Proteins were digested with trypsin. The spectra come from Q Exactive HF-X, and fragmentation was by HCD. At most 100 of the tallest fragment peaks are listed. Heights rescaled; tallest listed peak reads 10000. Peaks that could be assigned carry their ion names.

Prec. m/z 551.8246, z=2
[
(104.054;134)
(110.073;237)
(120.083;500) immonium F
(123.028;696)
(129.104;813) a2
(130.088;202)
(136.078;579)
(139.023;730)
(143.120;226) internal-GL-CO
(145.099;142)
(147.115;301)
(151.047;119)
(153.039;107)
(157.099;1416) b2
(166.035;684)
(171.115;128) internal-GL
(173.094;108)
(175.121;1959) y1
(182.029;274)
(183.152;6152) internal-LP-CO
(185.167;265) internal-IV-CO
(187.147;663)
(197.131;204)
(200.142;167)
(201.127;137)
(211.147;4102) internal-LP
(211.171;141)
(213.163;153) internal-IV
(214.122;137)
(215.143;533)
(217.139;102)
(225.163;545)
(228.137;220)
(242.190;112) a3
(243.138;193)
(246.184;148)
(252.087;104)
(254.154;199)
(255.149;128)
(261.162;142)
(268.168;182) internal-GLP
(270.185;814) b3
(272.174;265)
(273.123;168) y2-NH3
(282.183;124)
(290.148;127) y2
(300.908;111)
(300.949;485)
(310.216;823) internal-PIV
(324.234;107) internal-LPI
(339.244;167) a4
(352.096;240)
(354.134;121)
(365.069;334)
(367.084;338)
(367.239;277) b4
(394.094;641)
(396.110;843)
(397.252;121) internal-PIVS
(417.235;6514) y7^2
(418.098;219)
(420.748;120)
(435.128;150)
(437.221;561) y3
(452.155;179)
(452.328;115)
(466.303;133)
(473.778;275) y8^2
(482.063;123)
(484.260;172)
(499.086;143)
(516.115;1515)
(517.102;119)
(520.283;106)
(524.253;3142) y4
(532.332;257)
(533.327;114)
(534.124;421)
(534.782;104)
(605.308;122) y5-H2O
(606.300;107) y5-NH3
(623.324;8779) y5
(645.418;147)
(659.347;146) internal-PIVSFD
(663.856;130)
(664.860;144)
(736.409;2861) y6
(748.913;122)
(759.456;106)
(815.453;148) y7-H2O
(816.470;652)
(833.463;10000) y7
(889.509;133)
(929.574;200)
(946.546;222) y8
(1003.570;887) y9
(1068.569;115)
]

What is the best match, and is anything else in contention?
VGLPIVSFDR (confidence 0.99)

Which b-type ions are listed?
b2, b3 and b4.

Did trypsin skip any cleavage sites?
None were missed.

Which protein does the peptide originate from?
LacI family transcriptional regulator (CKN69_04535, A0A2R8A402, Carnobacterium divergens), residues 135 to 144 (not unique: other genes encoding it, 1).

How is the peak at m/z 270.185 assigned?
The peak at m/z 270.185 is the ion b3, which here means the first 3 residues (VGL), charge 1+.